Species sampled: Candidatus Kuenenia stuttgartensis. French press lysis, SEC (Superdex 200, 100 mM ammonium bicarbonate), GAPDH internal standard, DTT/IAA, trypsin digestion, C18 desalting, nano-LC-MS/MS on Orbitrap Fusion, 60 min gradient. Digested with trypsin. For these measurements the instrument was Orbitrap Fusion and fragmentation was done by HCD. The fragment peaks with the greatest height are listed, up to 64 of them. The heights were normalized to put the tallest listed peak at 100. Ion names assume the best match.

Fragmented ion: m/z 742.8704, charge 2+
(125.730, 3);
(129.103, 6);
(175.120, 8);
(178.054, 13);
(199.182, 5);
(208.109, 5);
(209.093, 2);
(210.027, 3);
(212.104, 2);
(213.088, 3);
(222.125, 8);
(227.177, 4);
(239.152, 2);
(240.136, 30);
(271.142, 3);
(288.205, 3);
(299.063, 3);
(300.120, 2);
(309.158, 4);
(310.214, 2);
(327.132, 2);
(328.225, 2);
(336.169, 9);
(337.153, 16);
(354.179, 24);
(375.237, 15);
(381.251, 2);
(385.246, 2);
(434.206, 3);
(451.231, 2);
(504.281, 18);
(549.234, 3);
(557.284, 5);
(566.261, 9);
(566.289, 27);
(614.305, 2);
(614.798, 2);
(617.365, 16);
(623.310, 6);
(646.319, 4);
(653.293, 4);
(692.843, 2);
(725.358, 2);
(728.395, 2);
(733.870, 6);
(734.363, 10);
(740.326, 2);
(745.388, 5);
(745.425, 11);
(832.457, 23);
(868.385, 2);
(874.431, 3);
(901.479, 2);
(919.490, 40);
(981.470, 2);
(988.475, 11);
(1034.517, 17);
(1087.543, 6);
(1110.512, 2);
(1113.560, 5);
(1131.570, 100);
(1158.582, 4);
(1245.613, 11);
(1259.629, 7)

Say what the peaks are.
175.120: y1 +R | 288.205: y2 +L | 375.237: y3 +S | 504.281: y4 +E | 617.365: y5 +I | 745.425: y6 +Q | 832.457: y7 +S | 919.490: y8 +S | 1034.517: y9 +D | 1131.570: y10 +P | 566.289: y10 2+ | 1245.613: y11 +N | 623.310: y11 2+ | 240.136: b2 +(pyro)-QK | 354.179: b3 +N | 451.231: b4 +P | 566.261: b5 +D | 653.293: b6 +S | 740.326: b7 +S | 868.385: b8 +Q | 981.470: b9 +I | 1110.512: b10 +E | 728.395: y6-NH3 | 901.479: y8-H2O | 1113.560: y10-H2O | 557.284: y10-H2O 2+ | 614.305: y11-H2O 2+ | 614.798: y11-NH3 2+ | 222.125: b2-H2O | 336.169: b3-H2O | 337.153: b3-NH3 | 434.206: b4-NH3 | 549.234: b5-NH3 | 733.870: prec-H2O 2+ | 734.363: prec-NH3 2+ | 212.104: internal NP | 213.088: internal PD | 300.120: internal PDS | 327.132: internal NPD

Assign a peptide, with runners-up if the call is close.
* (pyro)-QKNPDSSQIESLR (99%)

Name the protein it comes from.
Uncharacterized protein (KsCSTR_32160, Q1Q4S1, Kuenenia stuttgartiensis), residues 42 to 54.

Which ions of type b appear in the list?
b2, b3, b4, b5, b6, b7, b8, b9 and b10.

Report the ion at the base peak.
m/z 1131.570 corresponds to y10, i.e. the last 10 residues (PDSSQIESLR), charge 1+.

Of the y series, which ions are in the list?
y1, y2, y3, y4, y5, y6, y7, y8, y9, y10 and y11.